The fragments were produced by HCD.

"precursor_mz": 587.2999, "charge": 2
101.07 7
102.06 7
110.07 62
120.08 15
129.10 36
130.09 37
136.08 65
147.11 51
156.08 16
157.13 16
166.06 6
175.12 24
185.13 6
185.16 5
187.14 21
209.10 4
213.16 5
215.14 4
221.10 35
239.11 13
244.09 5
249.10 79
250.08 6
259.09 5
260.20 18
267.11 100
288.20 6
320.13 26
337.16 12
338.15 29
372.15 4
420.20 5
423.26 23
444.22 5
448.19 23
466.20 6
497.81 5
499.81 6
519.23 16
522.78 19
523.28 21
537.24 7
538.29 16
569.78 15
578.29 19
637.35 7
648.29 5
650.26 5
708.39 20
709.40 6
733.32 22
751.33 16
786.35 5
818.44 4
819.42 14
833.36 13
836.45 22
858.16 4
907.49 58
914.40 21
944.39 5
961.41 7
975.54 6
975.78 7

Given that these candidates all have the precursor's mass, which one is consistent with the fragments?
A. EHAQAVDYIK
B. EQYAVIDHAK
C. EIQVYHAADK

A
Counting the matched b and y ions gives 15 for A, 2 for B and 2 for C.

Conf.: 0.99
Assigned peaks: b2 at 267.11, b2-H2O at 249.10, imm. Y at 136.08, imm. H at 110.07, y8 at 907.49, y1 at 147.11, y1-NH3 at 130.09, y1-H2O at 129.10, b3 at 338.15, b3-H2O at 320.13, y3 at 423.26, b4-H2O at 448.19, b7-H2O at 733.32, y7 at 836.45, y9++ M+1 at 523.28, b8 at 914.40, y6 at 708.39, parent-H2O++ at 578.29, y9++ at 522.78, y2 at 260.20, b7 at 751.33, b5-H2O at 519.23, y4 at 538.29, y7-NH3 at 819.42, a2 at 239.11, internal HAQ at 337.16, imm. Q at 101.07, b5 at 537.24, a1 at 102.06, y5 at 637.35, b4 at 466.20, y7-H2O at 818.44, internal HA at 209.10